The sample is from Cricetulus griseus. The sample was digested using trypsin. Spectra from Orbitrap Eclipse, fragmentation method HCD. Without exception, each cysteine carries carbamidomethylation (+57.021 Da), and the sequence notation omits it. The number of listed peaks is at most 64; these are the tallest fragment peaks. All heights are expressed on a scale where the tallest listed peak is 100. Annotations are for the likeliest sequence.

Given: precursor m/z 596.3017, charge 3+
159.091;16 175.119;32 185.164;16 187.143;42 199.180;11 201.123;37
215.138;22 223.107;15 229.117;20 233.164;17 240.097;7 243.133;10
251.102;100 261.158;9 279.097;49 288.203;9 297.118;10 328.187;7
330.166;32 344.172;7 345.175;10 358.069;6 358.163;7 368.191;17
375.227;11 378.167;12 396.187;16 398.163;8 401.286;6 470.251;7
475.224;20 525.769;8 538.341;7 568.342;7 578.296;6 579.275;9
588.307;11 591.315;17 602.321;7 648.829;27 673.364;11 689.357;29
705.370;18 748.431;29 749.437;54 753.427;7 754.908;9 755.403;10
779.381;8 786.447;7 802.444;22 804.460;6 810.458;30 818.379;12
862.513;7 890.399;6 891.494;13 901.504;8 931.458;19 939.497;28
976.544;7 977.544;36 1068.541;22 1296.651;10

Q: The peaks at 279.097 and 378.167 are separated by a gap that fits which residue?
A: It works out to 99.070, which fits valine (V) (residue mass 99.068).

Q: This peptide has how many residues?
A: The peptide is 15 residues long.

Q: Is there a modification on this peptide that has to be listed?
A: None to report.

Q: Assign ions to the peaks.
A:
| m/z | ion |
|---|---|
| 175.119 | y1 |
| 288.203 | y2 |
| 401.286 | y3 |
| 538.341 | y4 |
| 810.458 | y7 |
| 939.497 | y8 |
| 470.251 | y8++ |
| 1068.541 | y9 |
| 591.315 | y10++ |
| 1296.651 | y11 |
| 648.829 | y11++ |
| 705.370 | y12++ |
| 754.908 | y13++ |
| 279.097 | b2 |
| 378.167 | b3 |
| 525.769 | y9-H2O++ |
| 251.102 | a2 |
| 328.187 | int(VID) |
| 755.403 | y13++ isotope |

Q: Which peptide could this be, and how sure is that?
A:
* DYVIDLEEGSQHLIR 99%

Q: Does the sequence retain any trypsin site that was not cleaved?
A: Zero missed sites.